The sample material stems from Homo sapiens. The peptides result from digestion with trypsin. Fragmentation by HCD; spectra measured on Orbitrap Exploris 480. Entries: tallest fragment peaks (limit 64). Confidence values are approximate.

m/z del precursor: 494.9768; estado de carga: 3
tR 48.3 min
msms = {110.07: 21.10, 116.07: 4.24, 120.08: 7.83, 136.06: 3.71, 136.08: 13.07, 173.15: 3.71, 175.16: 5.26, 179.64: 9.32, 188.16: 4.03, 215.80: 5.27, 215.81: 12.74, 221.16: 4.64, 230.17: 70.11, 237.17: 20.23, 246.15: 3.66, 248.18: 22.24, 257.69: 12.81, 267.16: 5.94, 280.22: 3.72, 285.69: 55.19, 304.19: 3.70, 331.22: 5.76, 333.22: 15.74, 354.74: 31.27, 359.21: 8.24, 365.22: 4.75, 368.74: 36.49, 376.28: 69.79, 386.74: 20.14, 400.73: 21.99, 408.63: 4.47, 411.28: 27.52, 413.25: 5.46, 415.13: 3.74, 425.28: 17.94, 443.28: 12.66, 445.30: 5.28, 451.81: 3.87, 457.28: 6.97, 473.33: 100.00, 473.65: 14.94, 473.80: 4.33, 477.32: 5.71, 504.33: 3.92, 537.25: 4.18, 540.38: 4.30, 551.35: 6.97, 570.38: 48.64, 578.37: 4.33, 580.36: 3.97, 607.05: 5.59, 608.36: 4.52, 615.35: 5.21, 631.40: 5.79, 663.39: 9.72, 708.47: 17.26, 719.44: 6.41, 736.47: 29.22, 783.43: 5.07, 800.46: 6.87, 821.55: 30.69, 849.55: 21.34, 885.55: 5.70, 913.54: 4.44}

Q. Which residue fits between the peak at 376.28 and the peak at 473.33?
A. The two peaks differ by 97.05; this matches proline (P), residue mass 97.05.

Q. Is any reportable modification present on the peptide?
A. Yes, the following: a TMT 6/10/11-plex tag on the N-terminus, oxidation on M2 and a TMT 6/10/11-plex tag on K9.

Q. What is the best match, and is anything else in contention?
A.
* (+229.16)-RM(+15.99)VPALPPK(+229.16), firm

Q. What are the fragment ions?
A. tag ion at 230.17 | y2(2+) at 237.17 | b2(2+) at 267.16 | y3(2+) at 285.69 | b4(2+) at 365.22 | y1 at 376.28 | b5(2+) at 400.73 | b6(2+) at 457.28 | y2 at 473.33 | p-64(3+) at 473.65 | y3 at 570.38 | b3-17 at 615.35 | b5-64 at 736.47 | b5-17 at 783.43 | b5 at 800.46 | b6-64 at 849.55 | a6 at 885.55 | b6 at 913.54

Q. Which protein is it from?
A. Sorting nexin-8 (SNX8, Q9Y5X2), residues 127 to 135.

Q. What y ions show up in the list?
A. y1, y2 and y3.

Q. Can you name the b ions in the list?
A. b2, b4, b5 and b6.